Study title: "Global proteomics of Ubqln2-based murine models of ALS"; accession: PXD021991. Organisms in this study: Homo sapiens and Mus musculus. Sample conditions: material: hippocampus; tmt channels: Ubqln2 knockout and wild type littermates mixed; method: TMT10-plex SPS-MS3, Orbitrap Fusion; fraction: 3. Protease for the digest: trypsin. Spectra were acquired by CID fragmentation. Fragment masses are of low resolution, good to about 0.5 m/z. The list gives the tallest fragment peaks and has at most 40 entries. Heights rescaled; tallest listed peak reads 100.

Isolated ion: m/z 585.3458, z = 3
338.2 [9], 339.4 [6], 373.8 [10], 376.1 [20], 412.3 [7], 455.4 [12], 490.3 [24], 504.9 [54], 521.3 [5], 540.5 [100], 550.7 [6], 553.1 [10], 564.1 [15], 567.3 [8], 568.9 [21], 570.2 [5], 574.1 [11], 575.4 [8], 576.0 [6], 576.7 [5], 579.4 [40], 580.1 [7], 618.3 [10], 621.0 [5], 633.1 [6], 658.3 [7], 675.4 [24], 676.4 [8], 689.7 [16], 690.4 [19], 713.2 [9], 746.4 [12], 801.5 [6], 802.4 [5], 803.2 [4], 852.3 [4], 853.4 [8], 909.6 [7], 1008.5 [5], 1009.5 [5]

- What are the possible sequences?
  [TMT6plex]-EVSPAPVVAGQNK[TMT6plex]
Estimated confidence: very strong

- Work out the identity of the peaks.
  540.5	b9²⁺
504.9	b8²⁺
579.4	prec-H2O³⁺
675.4	y4
490.3	y2
568.9	b10²⁺
376.1	y1
689.7	b12²⁺ or y12-H2O²⁺
746.4	y5
455.4	b7²⁺
373.8	y5²⁺
618.3	y3
713.2	b5
338.2	y4²⁺
676.4	y4 M+1
658.3	y4-NH3
909.6	b7
633.1	b11²⁺
521.3	y8²⁺
1008.5	b8

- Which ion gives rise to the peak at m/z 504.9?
  Ion b8²⁺ is the peak at m/z 504.9: the first 8 residues (EVSPAPVV), charge 2+.

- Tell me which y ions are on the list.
  y1, y2, y3, y4, y5 and y8.

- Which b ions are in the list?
  b5, b7, b8, b9, b10 and b11.

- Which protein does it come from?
  Signal-induced proliferation-associated 1-like protein 3 (Sipa1l3, G3X9J0, Mus musculus), residues 1356 to 1368.